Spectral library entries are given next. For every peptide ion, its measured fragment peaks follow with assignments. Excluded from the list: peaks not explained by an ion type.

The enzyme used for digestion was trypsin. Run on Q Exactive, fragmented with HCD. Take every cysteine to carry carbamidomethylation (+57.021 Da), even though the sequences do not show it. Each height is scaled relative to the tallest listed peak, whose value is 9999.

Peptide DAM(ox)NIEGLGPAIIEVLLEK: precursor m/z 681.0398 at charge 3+
141.102|1981(int. PA-CO) 143.118|3047(int. GL-CO) 147.113|2241(y1) 155.081|2751(int. GP)
159.076|2397(a2) 169.097|3584(int. PA) 171.113|2536(int. GL) 187.071|1784(b2)
199.180|6147(int. II-CO) 200.139|1025(int. NI-CO) 201.123|2448(int. EV-CO) 215.139|2754(int. IE-CO)
226.118|4907(int. GPA) 227.175|2190(int. II) 228.134|1051(int. NI) 229.118|2744(int. EV)
243.134|4443(int. IE) 258.145|2282(y2-H2O) 262.085|1804(int. M(ox)N) 276.155|2484(y2)
282.181|2049(int. PAI) 334.107|1177(b3) 339.203|2053(int. LGPA) 342.202|3530(int. IEV)
389.239|4987(y3) 448.149|2450(b4) 455.288|2539(int. IIEV) 502.324|2795(y4)
561.235|2374(b5) 562.848|2044(y10++) 563.353|2348(y10++ M+1) 601.391|4179(y5)
730.434|6581(y6) 747.299|2021(b7) 843.520|9999(y7) 917.402|1631(b9)
956.602|5048(y8) 1027.639|1706(y9) 1085.489|1093(b11) 1124.692|2612(y10)
1181.718|1976(y11)
Estimated confidence: near certain

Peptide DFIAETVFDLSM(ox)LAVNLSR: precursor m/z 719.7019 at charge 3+
157.133|300(int. IA-CO) 173.128|1420(int. TV-CO) 175.119|1802(y1) 183.113|280(int. TV-H2O)
185.128|1036(int. IA) 201.087|1120(int. AE) 201.123|1363(int. TV) 235.074|249(int. SM(ox))
235.107|9999(a2) 262.151|1651(y2) 263.102|8105(b2) 284.124|2325(int. AET-H2O)
302.134|1254(int. AET) 314.171|864(int. IAE) 348.158|305(int. LSM(ox)) 348.191|317(a3)
362.171|952(int. VFD) 375.234|874(y3) 376.186|2863(b3) 447.224|810(b4)
463.218|449(int. TVFD) 489.277|3750(y4) 551.308|276(y10-H2O++) 576.263|319(b5)
588.346|6010(y5) 659.301|478(b6-H2O) 659.383|5131(y6) 758.368|868(b7-H2O)
772.467|3308(y7) 855.503|940(y8-CH4SO) 919.499|1045(y8) 942.537|1924(y9-CH4SO)
1006.534|1654(y9) 1055.618|403(y10-CH4SO) 1056.613|508(y10-CH4SO M+1) 1119.620|369(y10)
1120.618|388(y10 M+1) 1170.642|504(y11-CH4SO) 1234.648|876(y11) 1317.716|390(y12-CH4SO)
1381.719|840(y12) 1382.715|926(y12 M+1)
Estimated confidence: near certain

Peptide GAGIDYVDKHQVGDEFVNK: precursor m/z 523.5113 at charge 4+
147.113|3313(y1) 171.113|5444(int. GI) 186.087|1135(b3) 229.118|1044(int. ID)
243.145|857(y2-H2O) 244.129|4548(y2-NH3) 251.102|7255(int. DY-CO) 261.156|9999(y2)
266.124|945(int. HQ) 279.097|4077(int. DY) 286.140|5678(int. GID) 302.099|883(int. GDE)
343.197|889(y3-NH3) 360.224|3259(y3) 378.166|925(int. DYV) 449.167|858(int. GDEF)
507.293|2425(y4) 509.251|1369(y9-H2O++) 528.760|1263(b10++) 586.789|1764(y10++)
636.336|2104(y5) 650.835|1462(y11++) 654.989|1051(y17+++) 655.325|1752(y17+++ M+1)
708.346|1503(y12++) 708.852|2053(y12++ M+1) 757.883|2494(y13++) 808.383|5517(y7)
839.415|2126(y14++) 888.416|1434(y15-NH3++) 896.928|5439(y15++) 907.452|2719(y8)
1018.486|1223(y9-NH3) 1035.511|1438(y9) 1155.544|1134(y10-NH3) 1172.568|2130(y10)
Estimated confidence: near certain

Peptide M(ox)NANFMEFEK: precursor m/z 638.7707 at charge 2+
102.055|2661(imm. E) 104.053|2051(imm. M) 120.081|9999(imm. F) 129.102|8022(y1-H2O)
130.086|5395(y1-NH3) 147.113|8134(y1) 186.087|1389(int. NA) 198.087|3979(b2-CH4SO)
234.123|974(int. NF-CO) 245.059|3845(b2-NH3) 249.123|1311(int. EF-CO) 258.144|5097(y2-H2O)
261.090|1964(int. ME) 262.085|9799(b2) 262.118|1802(int. NF) 269.124|2585(b3-CH4SO)
276.155|3545(y2) 277.118|1732(int. EF) 316.096|1759(b3-NH3) 333.122|4162(b3)
333.154|1622(y5-H2O++) 393.159|1048(int. NFM) 408.158|1974(int. FME) 423.223|8280(y3)
522.199|992(int. NFME) 534.255|2737(y4-H2O) 552.265|4816(y4) 683.305|4480(y5)
830.373|4148(y6) 944.416|6010(y7) 1015.454|3474(y8) 1129.495|1142(y9)
Estimated confidence: near certain

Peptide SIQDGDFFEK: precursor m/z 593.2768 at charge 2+
84.045|1094(imm. E-H2O) 84.081|687(imm. K-NH3) 86.097|4067(imm. L/I) 101.071|1794(imm. Q)
102.055|265(imm. E) 120.081|1500(imm. F) 129.102|983(y1-H2O) 130.086|615(y1-NH3)
147.113|1233(y1) 173.128|9999(a2) 183.113|285(b2-H2O) 201.123|2004(b2)
216.098|2199(int. QD-CO) 244.093|293(int. QD) 258.145|680(y2-H2O) 276.155|673(y2)
277.118|182(int. FE) 288.082|238(int. DGD) 301.187|697(a3) 311.171|179(b3-H2O)
329.181|364(b3) 423.224|841(y3) 570.292|716(y4) 742.340|753(y6)
857.366|888(y7) 967.415|317(y8-H2O) 968.401|1307(y8-NH3) 985.424|635(y8)
Estimated confidence: near certain